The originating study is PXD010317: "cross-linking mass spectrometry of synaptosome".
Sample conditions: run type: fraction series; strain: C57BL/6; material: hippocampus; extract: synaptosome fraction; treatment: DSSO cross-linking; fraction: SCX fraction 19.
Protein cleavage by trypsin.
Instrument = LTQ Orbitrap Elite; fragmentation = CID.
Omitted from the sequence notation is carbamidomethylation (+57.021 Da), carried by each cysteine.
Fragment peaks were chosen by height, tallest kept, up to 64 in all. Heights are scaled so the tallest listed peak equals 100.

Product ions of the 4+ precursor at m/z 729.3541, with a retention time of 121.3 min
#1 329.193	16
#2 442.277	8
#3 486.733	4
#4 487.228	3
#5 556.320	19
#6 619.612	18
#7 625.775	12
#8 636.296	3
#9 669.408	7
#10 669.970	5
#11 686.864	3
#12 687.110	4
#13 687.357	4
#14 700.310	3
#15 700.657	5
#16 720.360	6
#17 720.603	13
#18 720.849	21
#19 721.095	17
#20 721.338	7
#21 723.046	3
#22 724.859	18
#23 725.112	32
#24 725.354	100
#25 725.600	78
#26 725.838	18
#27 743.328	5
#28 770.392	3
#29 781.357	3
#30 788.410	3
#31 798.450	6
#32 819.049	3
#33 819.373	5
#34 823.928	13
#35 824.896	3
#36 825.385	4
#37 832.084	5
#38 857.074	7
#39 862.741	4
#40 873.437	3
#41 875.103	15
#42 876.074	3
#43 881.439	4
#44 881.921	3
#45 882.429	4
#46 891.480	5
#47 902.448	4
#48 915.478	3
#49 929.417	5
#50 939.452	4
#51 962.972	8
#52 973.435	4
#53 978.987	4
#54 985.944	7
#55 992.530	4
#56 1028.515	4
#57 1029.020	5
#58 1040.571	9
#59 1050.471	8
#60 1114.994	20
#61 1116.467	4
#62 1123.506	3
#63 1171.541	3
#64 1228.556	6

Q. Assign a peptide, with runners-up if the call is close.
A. QYENARVEYDAYRTDLEELNLGPR (confidence 99%)

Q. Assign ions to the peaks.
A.
ion	m/z
y3+	329.193
y4+	442.277
b8-H2O++	486.733
b8-NH3++	487.228
y5+	556.320
b10-H2O++	625.775
y6+	669.408
prec-H2O++++	724.859
prec-H2O++++ 13C	725.112
y19+++	770.392
y13++	788.410
y7+	798.450
y14++	823.928
y21+++	832.084
b21+++	862.741
y22+++	875.103
y15++	881.439
y16++	962.972
b8-NH3+	973.435
b16-NH3++	985.944
y9+	1040.571
b17-NH3++	1050.471
b18-NH3++	1114.994
b18++	1123.506
b19-NH3++	1171.541
b20-NH3++	1228.556

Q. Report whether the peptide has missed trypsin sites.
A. The missed-cleavage count is 2, with no cut after R6 and R13.